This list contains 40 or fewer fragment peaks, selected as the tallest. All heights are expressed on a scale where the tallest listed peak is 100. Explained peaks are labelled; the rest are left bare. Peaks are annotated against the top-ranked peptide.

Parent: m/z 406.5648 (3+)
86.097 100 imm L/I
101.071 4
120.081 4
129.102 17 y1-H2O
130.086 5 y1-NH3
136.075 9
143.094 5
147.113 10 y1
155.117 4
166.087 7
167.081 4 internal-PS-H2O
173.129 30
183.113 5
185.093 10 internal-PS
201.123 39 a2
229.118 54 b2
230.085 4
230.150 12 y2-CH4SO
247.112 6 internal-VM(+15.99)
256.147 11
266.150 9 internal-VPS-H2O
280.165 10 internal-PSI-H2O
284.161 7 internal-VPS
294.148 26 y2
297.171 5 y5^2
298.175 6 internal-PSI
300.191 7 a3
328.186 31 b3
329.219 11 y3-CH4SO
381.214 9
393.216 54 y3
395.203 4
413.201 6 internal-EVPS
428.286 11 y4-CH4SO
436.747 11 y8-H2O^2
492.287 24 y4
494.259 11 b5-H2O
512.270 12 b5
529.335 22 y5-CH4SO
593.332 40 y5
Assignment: VEVPSITVVM(+15.99)K
Match confidence: 99%
Modifications: oxidation on M10; Chemical formula: C54H96N12O17S; Mass error: -0.9 ppm; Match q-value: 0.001; Protein: Conserved repeat domain protein (Fjoh_3952, A5FCV7); Precursor neutral mass: 1216.673 Da; Cleavage: one end was not made by the enzyme; Order taken from the database: V1-E2, P4-S5

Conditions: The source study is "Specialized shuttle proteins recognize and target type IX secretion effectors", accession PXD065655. Sample origin: Flavobacterium johnsoniae. Sample conditions: strain: CJ1827 (streptomycin-resistant derivative of ATCC 17061); material: cell lysate; medium: Casitone Yeast Extract (CYE); extract: anti-GFP co-immunoprecipitation after DSSO cross-linking. Proteolysis was carried out with trypsin. The measurements were made on Q Exactive Plus. Peaks come from MaxQuant's processed lists, in which most multiply charged fragments are given as 1+.